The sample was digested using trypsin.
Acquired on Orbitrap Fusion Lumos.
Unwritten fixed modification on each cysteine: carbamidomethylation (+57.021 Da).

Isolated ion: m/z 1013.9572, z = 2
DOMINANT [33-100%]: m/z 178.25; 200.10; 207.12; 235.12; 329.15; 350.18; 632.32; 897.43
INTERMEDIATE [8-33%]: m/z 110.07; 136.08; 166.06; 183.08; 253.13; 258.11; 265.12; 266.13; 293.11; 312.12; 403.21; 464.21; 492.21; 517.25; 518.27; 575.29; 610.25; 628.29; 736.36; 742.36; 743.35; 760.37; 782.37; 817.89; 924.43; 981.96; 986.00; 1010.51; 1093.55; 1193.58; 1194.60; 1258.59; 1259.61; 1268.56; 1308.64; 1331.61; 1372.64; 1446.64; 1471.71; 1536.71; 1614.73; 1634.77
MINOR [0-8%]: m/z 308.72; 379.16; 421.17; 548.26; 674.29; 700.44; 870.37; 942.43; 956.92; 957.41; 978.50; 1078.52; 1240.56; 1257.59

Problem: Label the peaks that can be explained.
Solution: immonium H (110.07), immonium Y (136.08), b2-NH3 (183.08), b2 (200.10), y2-H2O (235.12), y2 (253.13), int(QE) (258.11), int(EY-CO) (265.12), int(HQ) (266.13), int(EY) (293.11), b3-NH3 (312.12), b3 (329.15), y3 (350.18), int(YNT) (379.16), y4-H2O (403.21), int(QEY) (421.17), a4 (464.21), b4 (492.21), y5 (518.27), y6 (575.29), y7 (632.32), y8-NH3 (743.35), y8 (760.37), b7 (870.37), y9 (897.43), precursor-CH4SO(2+) (981.96), y10 (1010.51), y11-CH4SO (1093.55), y12-CH4SO (1194.60), y12 (1258.59), y13-CH4SO (1308.64), y13 (1372.64), y14-CH4SO (1471.71), y15-CH4SO (1634.77)

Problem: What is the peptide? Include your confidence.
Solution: AQEYYNTM[Oxidation]LHQGGPAPHP
Chance of being right: 99%

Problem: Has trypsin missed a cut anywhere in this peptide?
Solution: None.

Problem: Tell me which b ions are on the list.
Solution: b2, b3, b4 and b7.